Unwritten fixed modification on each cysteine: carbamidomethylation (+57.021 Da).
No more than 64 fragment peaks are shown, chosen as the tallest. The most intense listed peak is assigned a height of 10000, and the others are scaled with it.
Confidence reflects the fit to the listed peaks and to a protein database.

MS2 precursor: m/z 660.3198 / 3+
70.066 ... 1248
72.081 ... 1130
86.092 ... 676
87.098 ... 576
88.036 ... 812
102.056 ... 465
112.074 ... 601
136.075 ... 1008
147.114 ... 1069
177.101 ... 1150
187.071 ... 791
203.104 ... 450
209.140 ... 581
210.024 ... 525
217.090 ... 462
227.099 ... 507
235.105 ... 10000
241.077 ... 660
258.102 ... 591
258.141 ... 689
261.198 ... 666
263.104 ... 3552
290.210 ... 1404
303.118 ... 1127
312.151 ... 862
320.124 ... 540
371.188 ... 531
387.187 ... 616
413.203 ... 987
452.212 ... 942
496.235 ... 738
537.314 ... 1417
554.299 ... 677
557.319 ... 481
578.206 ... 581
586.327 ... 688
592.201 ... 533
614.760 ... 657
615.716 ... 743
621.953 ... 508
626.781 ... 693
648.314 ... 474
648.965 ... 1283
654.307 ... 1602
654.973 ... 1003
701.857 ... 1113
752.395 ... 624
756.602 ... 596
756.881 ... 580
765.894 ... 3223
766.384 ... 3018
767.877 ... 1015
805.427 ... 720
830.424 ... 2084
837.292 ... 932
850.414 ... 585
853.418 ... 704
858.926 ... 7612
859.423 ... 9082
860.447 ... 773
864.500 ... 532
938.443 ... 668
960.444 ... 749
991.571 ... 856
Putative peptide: DFGEETEGLHVVQEYVK, 90%
Modified residues: none | Monoisotopic mass: 1977.9320 Da | Share of listed intensity explained: 55% | Bonds covered: 7 of 16 | Precursor neutral mass: 1977.938 Da | Residues whose order the peaks leave open: D1-F2, T6-E7, G8-H10, V11-V16
Peak identities: 72.081 immonium V, 102.056 immonium E, 136.075 immonium Y, 147.114 y1, 187.071 internal GE, 235.105 a2, 263.104 b2, 320.124 b3, 578.206 b5, 586.327 y10++, 654.307 prec-H2O+++, 756.881 y13-H2O++, 765.894 y13++, 830.424 y14++, 850.414 y15-NH3++, 858.926 y15++, 859.423 y15++ 13C, 864.500 y7

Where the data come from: Sample: Morus alba. Conditions of this sample: material: suspension culture cells; extract: total protein, phenol extraction, tryptic digest; time: 48 h. The sample was digested using trypsin. Mass spectrometer 6550 iFunnel Q-TOF LC/MS, fragmentation CID.